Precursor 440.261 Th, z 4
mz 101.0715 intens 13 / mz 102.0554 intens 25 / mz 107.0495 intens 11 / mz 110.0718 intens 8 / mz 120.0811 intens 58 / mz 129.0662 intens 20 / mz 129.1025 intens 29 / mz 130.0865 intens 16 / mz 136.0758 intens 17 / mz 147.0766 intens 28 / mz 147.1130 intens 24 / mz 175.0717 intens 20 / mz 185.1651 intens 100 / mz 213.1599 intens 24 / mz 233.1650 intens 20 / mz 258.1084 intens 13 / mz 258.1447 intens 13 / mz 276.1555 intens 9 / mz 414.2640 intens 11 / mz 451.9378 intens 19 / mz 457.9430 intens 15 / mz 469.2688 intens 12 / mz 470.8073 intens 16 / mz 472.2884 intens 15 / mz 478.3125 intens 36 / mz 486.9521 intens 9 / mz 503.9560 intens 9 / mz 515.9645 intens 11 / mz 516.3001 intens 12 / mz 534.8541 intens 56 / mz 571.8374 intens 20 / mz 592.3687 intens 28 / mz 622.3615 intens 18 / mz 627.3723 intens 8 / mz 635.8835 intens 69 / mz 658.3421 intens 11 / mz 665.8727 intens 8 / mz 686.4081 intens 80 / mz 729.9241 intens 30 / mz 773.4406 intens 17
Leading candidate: LVSSTSDLPKRLASRK
Certainty: 99%
Other candidates: none close
Mods: none
Chemical formula: C75H136N24O24
Backbone bonds with an ion: 8 of 15
Protein match: Hydroxymethylglutaryl-CoA synthase, mitochondrial (HMGCS2, P54868)
Position in protein: 438-453
Observed mass: 1757.015 Da
Residues whose order the peaks leave open: L1-V2, P9-R15
Interpreted peaks: 185.1651: a2, 686.4081: y12 2+, 635.8835: y11 2+, 534.8541: y9 2+, 478.3125: y8 2+, 729.9241: y13 2+, 129.1025: y1-H2O, 592.3687: y10 2+, 147.0766: int SS-CO, 147.1130: y1, 213.1599: b2, 175.0717: int SS, 773.4406: y14 2+, 130.0865: y1-NH3, 457.9430: y12 3+, 516.3001: y14 3+ 13C, 515.9645: y14 3+, 486.9521: y13 3+, 627.3723: y11-NH3 2+

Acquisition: The sample derives from Homo sapiens. The sample: method: Q Exactive, LC-MS/MS. Peptides were produced with trypsin as the protease. The method of fragmentation was HCD.